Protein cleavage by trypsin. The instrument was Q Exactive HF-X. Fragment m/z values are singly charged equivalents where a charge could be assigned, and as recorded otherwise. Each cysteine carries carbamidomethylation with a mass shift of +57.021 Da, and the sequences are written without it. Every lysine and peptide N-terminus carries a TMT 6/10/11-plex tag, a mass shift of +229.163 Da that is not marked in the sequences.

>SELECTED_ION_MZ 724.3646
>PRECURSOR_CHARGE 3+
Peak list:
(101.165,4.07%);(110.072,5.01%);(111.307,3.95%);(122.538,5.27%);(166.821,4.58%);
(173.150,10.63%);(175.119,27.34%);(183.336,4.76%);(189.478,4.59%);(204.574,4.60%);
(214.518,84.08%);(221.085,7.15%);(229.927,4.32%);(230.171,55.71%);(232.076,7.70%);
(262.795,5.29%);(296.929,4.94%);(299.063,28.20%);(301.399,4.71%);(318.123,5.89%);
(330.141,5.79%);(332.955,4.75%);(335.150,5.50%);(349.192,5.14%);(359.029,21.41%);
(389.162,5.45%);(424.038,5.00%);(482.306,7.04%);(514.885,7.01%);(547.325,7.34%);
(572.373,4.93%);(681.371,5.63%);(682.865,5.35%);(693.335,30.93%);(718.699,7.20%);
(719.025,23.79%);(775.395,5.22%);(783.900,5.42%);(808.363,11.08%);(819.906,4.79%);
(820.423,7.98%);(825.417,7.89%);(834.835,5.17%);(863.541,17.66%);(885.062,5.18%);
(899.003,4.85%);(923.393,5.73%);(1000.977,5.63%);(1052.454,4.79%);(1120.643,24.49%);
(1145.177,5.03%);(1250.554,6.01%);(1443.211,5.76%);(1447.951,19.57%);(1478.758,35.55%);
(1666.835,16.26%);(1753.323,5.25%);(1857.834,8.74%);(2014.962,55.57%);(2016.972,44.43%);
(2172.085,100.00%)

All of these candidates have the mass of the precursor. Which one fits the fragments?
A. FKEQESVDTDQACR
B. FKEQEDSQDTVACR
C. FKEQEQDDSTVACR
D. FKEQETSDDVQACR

C
Matches (b and y ions) = 4 for A, 5 for B, 9 for C and 4 for D.

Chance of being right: 99%
Assignments: 175.12 y_1; 230.17 cleaved tag; 318.12 y_2-NH3; 335.15 y_2; 389.16 y_3-NH3; 693.34 y_6; 808.36 y_7; 863.54 b_3; 923.39 y_8; 1120.64 b_5; 1478.76 b_8; 1666.84 b_10